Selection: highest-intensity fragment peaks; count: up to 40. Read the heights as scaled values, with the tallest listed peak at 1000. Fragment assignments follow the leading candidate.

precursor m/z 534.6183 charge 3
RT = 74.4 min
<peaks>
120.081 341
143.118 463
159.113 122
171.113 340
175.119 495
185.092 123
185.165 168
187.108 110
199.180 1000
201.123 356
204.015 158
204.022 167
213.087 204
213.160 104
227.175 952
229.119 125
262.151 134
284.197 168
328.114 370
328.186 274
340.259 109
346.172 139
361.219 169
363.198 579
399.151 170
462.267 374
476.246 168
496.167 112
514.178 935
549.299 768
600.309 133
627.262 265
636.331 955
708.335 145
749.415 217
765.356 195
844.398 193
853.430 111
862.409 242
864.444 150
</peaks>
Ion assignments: 175.12 is y1 +R, 262.15 is y2 +S, 363.20 is y3 +T, 462.27 is y4 +V, 549.30 is y5 +S, 636.33 is y6 +S, 749.42 is y7 +L, 864.44 is y8 +D, 227.18 is b2 +IL, 340.26 is b3 +L, 853.43 is b8, 346.17 is y3-NH3, 199.18 is a2, 159.11 is int(SV-CO), 185.09 is int(PD-CO), 187.11 is int(SV), 201.12 is int(LS), 213.09 is int(PD), 229.12 is int(DL), 328.11 is int(PDD), 399.15 is int(PDDA), 514.18 is int(PDDAD), 627.26 is int(PDDADL)
Hits:
1. ILLPDDADLSSVTSR	99%
Modified residues: none
Molecular formula: C68H116N18O26
Theoretical neutral mass: 1600.8308 Da
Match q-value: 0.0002
Neutral mass: 1600.833 Da
Stretches of unproven order: P4-A7
Probable second peptide in the scan: AVLVDLEPGTMDSVR (3+, m/z 534.61): 171.11 is b2, 284.20 is b3, 361.22 is y3, 476.25 is y4, 708.34 is y6, 765.36 is y7, 862.41 is y8

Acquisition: Enzyme: trypsin. Instrument for these spectra: Q Exactive.